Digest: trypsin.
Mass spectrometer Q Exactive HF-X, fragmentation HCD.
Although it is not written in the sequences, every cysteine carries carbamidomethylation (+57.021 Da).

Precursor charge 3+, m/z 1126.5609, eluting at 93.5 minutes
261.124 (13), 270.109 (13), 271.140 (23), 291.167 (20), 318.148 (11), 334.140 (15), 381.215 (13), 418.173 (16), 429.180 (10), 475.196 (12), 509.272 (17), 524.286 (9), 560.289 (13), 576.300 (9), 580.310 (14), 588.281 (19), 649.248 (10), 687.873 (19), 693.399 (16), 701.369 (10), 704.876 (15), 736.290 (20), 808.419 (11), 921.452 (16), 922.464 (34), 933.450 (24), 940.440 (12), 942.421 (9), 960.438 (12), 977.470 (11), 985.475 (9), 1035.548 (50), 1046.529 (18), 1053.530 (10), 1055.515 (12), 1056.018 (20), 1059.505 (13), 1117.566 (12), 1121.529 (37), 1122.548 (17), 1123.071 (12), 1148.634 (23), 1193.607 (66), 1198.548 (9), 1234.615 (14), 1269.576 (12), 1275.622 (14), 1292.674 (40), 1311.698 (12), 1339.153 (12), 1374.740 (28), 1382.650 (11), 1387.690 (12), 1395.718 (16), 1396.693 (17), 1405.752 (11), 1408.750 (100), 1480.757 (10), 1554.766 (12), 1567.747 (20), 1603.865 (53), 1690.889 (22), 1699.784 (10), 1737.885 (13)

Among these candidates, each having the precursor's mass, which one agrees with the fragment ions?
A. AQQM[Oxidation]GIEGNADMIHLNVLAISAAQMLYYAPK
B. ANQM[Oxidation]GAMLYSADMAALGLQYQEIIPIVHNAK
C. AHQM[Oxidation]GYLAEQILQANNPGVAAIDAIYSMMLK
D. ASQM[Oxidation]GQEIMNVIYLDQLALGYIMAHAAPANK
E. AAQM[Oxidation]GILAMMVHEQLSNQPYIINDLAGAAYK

E fits best.

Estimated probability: 99%
Ion assignments:
261.124  internal PY
271.140  b3
318.148  internal M[Oxidation]GI
381.215  y3
418.173  b4
475.196  b5
509.272  y5
524.286  b6-CH4SO
560.289  a6
580.310  y6
588.281  b6
693.399  y7
701.369  b7
704.876  y13^2
808.419  y8
921.452  b17^2
922.464  y9
985.475  b18^2
1035.548  y10
1123.071  y20^2
1148.634  y11
1311.698  y12
1339.153  y24^2
1382.650  b13-NH3
1395.718  y25^2
1408.750  y13
1480.757  y27^2
1737.885  y16
Further peaks fit a co-eluting peptide: VADEM[Oxidation]SPTLVFIDEIDAVGSK, 2+, precursor 1126.55. Ions: y3 291.167, y6 576.300, b6 649.248, y9 933.450, b9 960.438, b10 1059.505, y11 1193.607, y12 1292.674, y13 1405.752, y15 1603.865, y16 1690.889